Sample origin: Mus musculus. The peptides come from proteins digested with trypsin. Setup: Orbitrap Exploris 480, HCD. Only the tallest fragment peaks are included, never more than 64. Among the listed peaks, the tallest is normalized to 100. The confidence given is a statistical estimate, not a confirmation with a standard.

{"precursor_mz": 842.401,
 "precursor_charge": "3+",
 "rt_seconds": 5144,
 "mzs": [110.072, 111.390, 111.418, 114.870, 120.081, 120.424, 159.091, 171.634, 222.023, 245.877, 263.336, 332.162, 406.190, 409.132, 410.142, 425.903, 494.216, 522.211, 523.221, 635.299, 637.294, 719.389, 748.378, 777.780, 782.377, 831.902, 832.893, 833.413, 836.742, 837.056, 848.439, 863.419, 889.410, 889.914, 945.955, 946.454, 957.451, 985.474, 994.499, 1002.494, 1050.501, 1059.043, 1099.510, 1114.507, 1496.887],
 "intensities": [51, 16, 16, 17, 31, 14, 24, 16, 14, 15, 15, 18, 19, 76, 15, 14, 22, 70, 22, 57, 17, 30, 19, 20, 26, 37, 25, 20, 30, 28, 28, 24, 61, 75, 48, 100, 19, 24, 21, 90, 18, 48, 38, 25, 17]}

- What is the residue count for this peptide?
  21 residues in total.

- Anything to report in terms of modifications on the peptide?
  Yes. The peptide carries the following: cyclisation to pyroglutamate on the N-terminus, carbamidomethylation on C2 and carbamidomethylation on C19.

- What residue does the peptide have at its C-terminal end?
  Arginine (R)

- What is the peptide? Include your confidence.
  [Gln->pyro-Glu]-QC[Carbamidomethyl]HLLLDVFNSTEHELTVC[Carbamidomethyl]AR (high)

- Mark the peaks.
  H immonium	110.072
F immonium	120.081
y3	406.190
b3	409.132
a4	494.216
b4	522.211
b5	635.299
y6	719.389
b6	748.378
y13++	782.377
y14++	831.902
precursor-NH3+++	836.742
y7	848.439
b7	863.419
y15++	889.410
y15++ 13C	889.914
y16++	945.955
y16++ 13C	946.454
y8	985.474
y17++	1002.494
y18++	1059.043

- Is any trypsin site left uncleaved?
  Missed sites: 0.

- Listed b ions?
  b3, b4, b5, b6 and b7.

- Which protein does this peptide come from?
  Trafficking protein particle complex subunit 9 (Trappc9, Q3U0M1), residues 903 to 923.

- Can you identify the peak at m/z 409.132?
  Peak at m/z 409.132, assigned b3: the first 3 residues (QCH), charge 1+.